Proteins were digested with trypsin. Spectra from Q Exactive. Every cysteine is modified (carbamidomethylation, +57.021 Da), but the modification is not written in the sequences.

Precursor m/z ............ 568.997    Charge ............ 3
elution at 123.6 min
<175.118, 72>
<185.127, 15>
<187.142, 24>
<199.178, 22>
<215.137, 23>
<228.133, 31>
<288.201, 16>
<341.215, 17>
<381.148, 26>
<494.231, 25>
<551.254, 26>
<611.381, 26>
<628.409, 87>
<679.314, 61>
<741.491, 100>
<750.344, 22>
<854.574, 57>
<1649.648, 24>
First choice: HDQIGQATLLNLLLR (prob. 0.99)
Chemical formula: C75H129N23O22
Matched intensity: 91%
Backbone bonds with an ion: 10 of 14
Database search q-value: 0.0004
Measured neutral mass: 1703.969 Da
Residues whose order the peaks leave open: H1-Q3, N11-L13
Assigned peaks:
<175.118, 72> (y1)
<185.127, 15> (unknown)
<187.142, 24> (int(TL-CO))
<199.178, 22> (unknown)
<215.137, 23> (int(TL))
<228.133, 31> (int(LN))
<288.201, 16> (y2)
<341.215, 17> (int(LLN))
<381.148, 26> (b3)
<494.231, 25> (b4)
<551.254, 26> (b5)
<611.381, 26> (y5-NH3)
<628.409, 87> (y5)
<679.314, 61> (b6)
<741.491, 100> (y6)
<750.344, 22> (b7)
<854.574, 57> (y7)
<1649.648, 24> (unknown)